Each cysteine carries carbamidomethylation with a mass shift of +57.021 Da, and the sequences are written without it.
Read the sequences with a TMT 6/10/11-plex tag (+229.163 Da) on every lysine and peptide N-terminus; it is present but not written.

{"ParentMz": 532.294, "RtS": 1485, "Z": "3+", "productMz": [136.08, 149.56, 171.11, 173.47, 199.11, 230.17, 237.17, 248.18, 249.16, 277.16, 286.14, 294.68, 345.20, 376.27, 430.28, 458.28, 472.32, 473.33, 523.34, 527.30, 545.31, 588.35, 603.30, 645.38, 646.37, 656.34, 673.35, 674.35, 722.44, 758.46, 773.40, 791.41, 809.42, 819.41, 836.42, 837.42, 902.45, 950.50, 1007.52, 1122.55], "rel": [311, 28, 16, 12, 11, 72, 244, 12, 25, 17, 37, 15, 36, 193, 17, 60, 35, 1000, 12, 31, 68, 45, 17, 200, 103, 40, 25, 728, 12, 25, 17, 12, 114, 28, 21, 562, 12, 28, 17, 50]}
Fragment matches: y_1 +K = 376.27; y_2 +P = 473.33; y_2(2+) = 237.17; y_3 +D = 588.35; y_3(2+) = 294.68; y_4 +G = 645.38; y_5 +L = 758.46; b_1 +D = 345.20; b_2 +I = 458.28; b_3 +S = 545.31; b_4 +E = 674.35; b_5 +Y = 837.42; b_6 +L = 950.50; b_7 +G = 1007.52; b_8 +D = 1122.55; b_3-H2O = 527.30; b_4-H2O = 656.34; b_5-H2O = 819.41; a_2 = 430.28; a_5 = 809.42; int LG = 171.11; int LGD = 286.14; immonium Y = 136.08; intact tag = 230.17
Plausible peptides:
- DISEYLGDPK (confidence 0.99)
Theoretical neutral mass: 1593.8656 Da | Bonds covered: 9 of 9 | Protein: Putative cell wall protein (CTHT_0072510, G0SFX7) | Location: 86-95 | Organism: Chaetomium thermophilum | Measured neutral mass: 1593.860 Da

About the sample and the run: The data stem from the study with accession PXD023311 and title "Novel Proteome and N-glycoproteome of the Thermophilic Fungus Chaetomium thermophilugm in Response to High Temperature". Organism of origin: Thermochaetoides thermophila. The sample: strain: CGMCC 3.17990; material: mycelium; medium: CCM medium; time: 3 days growth; temperature: 30, 50 and 55 °C mixed in one TMT set; fraction: 12. Enzymatic digestion was performed using trypsin. Mass spectrometer: Q Exactive Plus. Fragmentation method: HCD.